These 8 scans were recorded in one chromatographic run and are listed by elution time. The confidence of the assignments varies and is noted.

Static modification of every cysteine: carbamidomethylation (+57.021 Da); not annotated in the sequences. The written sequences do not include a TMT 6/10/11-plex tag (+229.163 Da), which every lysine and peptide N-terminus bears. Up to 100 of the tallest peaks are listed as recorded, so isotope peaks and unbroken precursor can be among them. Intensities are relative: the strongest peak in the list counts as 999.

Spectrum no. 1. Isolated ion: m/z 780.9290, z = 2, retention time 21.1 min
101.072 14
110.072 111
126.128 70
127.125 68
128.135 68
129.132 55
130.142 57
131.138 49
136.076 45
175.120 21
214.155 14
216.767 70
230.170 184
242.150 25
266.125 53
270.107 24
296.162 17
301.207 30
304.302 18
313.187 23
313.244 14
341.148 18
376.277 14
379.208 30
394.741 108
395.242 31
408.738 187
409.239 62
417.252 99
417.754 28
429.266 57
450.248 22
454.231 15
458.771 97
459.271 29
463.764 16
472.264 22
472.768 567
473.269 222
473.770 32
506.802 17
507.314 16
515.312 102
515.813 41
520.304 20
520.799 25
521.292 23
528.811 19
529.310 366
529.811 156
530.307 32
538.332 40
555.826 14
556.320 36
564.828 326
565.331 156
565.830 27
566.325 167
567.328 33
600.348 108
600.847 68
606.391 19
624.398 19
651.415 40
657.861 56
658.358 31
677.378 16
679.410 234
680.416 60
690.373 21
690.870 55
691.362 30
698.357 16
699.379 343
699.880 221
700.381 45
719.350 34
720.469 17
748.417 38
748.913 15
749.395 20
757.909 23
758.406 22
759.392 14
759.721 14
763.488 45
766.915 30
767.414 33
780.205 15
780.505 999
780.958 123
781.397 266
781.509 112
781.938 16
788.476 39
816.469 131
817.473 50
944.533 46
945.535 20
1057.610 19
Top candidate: no confident match
Neutral mass: 1559.843 Da

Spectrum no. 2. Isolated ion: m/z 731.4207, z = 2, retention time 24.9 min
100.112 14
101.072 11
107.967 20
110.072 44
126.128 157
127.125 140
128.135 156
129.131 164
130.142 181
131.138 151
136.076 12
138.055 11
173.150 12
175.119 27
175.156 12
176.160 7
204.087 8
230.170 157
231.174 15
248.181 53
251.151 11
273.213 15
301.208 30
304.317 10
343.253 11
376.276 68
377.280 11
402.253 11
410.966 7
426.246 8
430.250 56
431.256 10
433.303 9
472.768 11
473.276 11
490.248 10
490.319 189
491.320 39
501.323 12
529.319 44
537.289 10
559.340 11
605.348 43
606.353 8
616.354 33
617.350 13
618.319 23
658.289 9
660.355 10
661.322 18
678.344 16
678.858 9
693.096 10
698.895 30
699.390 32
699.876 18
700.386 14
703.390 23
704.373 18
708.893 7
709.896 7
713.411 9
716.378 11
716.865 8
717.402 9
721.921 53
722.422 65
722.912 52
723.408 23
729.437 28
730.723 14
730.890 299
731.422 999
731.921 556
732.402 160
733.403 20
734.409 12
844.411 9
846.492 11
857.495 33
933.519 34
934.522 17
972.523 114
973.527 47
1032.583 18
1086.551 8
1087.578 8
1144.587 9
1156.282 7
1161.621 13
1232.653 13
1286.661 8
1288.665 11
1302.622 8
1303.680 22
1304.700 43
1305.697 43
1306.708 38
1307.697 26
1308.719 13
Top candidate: unknown
Neutral mass: 1460.827 Da

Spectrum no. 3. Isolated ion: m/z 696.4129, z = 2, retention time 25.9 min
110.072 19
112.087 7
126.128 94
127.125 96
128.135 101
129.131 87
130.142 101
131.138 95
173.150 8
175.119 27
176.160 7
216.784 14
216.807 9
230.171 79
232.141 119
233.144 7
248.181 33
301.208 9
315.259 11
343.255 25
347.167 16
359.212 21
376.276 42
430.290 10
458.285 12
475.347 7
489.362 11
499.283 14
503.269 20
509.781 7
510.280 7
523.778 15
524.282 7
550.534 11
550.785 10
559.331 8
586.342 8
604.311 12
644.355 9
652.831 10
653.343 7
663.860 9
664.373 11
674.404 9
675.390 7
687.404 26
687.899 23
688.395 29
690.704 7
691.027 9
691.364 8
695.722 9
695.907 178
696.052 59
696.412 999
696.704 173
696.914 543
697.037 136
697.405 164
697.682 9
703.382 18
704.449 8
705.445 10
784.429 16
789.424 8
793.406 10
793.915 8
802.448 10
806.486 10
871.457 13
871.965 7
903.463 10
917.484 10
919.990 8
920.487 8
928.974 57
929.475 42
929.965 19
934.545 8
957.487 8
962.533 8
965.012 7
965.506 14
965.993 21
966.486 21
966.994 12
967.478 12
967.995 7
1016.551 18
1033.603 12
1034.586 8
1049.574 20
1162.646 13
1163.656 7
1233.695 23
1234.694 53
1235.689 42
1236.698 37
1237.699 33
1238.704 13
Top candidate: LSEETQVK (probable)
Share of listed intensity explained: 57%
Backbone bonds with an ion: 7 of 7
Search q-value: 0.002
Neutral mass: 1390.811 Da
Fragment annotation: reporter = 126.128; reporter = 127.125; reporter = 128.135; reporter = 129.131; reporter = 130.142; reporter = 131.138; cleaved tag = 230.171; a1 = 315.259; b1 = 343.255; y1 = 376.276; b2 = 430.290; y2 = 475.347; b3 = 559.331; prec-H2O²⁺ = 687.404; prec-H2O²⁺+i = 687.899; prec-H2O²⁺+2i = 688.395; prec²⁺ = 696.412; prec²⁺+i = 696.914; y4 = 704.449; b5 = 789.424; b6 = 917.484; y6 = 962.533; b7 = 1016.551; y7 = 1049.574

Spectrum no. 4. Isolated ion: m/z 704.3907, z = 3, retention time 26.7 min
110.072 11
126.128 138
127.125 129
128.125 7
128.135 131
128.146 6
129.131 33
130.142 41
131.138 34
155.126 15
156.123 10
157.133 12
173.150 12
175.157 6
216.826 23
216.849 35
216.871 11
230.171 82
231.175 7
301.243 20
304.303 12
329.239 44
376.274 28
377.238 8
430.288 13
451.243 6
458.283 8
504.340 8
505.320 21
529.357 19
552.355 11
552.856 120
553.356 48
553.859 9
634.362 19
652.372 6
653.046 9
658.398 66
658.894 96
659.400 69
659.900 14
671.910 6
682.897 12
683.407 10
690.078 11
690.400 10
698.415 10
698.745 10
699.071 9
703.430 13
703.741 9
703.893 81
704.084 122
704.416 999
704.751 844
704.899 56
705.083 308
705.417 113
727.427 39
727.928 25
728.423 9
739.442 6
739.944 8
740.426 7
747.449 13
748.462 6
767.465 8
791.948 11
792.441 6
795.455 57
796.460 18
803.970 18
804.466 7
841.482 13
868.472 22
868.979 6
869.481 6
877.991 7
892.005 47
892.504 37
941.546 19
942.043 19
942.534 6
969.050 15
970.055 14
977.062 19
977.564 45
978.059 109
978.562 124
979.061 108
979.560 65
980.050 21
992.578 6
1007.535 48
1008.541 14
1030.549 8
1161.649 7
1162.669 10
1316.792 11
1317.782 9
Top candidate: none found
Neutral mass: 2110.150 Da
Some peaks fit a peptide that may have been co-isolated: VTVEHPDKLEEK [z=3] - y1 = 376.274; b2 = 430.288; y2 = 505.320; b3 = 529.357; y3 = 634.362; b4 = 658.398; y4 = 747.449; b5 = 795.455; b6 = 892.504; b7 = 1007.535

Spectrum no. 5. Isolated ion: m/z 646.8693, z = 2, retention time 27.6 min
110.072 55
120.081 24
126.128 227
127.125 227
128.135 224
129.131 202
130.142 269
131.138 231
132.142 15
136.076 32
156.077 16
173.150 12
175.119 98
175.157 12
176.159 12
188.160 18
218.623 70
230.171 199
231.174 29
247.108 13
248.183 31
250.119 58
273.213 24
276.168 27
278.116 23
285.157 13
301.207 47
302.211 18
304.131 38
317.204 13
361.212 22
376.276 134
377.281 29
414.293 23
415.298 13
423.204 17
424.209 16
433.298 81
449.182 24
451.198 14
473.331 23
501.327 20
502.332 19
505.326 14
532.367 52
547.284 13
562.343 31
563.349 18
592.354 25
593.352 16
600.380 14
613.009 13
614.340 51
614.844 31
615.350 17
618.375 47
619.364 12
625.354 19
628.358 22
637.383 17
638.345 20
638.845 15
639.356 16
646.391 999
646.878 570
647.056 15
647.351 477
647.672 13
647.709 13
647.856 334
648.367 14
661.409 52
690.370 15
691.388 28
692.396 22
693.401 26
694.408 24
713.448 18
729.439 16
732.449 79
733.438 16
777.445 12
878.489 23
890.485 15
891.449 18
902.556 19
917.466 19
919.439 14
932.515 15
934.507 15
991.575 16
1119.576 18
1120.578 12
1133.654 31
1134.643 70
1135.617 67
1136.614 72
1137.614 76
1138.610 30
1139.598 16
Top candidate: MLQEADK (probable)
Share of listed intensity explained: 31%
Backbone bonds with an ion: 4 of 6
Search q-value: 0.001
Neutral mass: 1291.724 Da
Fragment annotation: reporter = 126.128; reporter = 127.125; reporter = 128.135; reporter = 129.131; reporter = 130.142; reporter = 131.138; reporter+i = 132.142; cleaved tag = 230.171; cleaved tag+i = 231.174; b1 = 361.212; y1 = 376.276; y1+i = 377.281; y3 = 562.343; y3+i = 563.349; prec-NH3²⁺ = 638.345; prec-NH3²⁺+i = 638.845; y4 = 691.388; y4+i = 692.396; b6 = 917.466; y6 = 932.515

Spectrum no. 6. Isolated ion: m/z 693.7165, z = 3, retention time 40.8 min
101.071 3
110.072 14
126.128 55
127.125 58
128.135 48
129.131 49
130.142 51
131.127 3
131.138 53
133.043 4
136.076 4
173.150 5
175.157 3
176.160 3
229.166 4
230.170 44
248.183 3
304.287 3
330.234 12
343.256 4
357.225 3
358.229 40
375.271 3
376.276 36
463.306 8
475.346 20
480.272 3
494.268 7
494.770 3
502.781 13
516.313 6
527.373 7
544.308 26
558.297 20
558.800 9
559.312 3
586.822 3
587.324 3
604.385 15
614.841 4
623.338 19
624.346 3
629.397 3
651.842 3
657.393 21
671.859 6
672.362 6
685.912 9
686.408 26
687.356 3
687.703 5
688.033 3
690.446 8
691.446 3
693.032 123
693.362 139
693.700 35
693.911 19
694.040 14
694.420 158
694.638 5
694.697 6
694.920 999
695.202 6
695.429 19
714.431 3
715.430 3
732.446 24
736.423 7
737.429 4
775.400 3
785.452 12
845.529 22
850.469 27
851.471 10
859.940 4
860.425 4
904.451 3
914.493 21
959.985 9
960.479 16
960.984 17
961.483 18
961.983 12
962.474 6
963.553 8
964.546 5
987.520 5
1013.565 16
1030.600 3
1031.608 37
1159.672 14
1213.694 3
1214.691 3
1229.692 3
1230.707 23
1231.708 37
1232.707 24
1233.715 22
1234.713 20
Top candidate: not identified
Neutral mass: 2078.128 Da

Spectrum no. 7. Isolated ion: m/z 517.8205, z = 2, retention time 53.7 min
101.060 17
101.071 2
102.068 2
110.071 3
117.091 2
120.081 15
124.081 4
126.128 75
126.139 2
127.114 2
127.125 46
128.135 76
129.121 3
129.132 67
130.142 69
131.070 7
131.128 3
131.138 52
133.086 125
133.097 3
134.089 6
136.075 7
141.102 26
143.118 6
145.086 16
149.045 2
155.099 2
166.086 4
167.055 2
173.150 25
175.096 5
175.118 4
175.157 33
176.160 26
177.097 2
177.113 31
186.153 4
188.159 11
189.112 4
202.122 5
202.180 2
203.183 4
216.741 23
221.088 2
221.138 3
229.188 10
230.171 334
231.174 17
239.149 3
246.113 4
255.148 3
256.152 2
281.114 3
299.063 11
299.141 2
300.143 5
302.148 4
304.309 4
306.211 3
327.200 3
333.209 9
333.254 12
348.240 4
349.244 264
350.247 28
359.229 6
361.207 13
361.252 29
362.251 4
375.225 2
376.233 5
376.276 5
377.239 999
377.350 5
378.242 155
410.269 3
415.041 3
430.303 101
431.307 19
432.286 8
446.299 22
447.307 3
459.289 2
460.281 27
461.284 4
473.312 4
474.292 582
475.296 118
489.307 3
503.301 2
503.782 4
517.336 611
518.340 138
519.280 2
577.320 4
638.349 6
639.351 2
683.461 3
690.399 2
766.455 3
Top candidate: no reliable match
Neutral mass: 1033.626 Da

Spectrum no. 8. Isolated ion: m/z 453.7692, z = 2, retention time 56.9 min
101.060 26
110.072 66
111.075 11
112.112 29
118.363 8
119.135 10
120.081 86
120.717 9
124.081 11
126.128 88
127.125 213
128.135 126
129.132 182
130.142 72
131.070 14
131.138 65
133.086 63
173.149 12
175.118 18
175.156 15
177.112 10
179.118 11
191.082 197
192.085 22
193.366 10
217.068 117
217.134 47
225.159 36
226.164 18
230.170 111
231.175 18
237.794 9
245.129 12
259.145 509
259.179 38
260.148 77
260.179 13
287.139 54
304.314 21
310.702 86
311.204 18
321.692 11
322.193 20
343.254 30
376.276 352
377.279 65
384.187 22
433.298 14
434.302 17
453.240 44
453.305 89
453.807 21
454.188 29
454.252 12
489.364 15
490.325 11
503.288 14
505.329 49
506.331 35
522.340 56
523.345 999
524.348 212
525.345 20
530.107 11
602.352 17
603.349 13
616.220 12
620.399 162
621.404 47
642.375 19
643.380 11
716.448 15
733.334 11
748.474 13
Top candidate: unassigned
Neutral mass: 905.524 Da

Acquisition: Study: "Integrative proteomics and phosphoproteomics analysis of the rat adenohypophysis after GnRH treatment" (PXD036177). Sample source (organism): Rattus norvegicus. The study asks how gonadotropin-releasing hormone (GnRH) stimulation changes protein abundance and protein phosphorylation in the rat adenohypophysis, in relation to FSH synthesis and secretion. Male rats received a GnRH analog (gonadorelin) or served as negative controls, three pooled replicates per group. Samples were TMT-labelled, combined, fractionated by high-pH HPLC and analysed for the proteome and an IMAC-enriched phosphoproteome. The sample: material: adenohypophysis; multiplexed conditions: negative control and GnRH (gonadorelin) treated. The digesting enzyme was trypsin. Acquired on Q Exactive HF with HCD.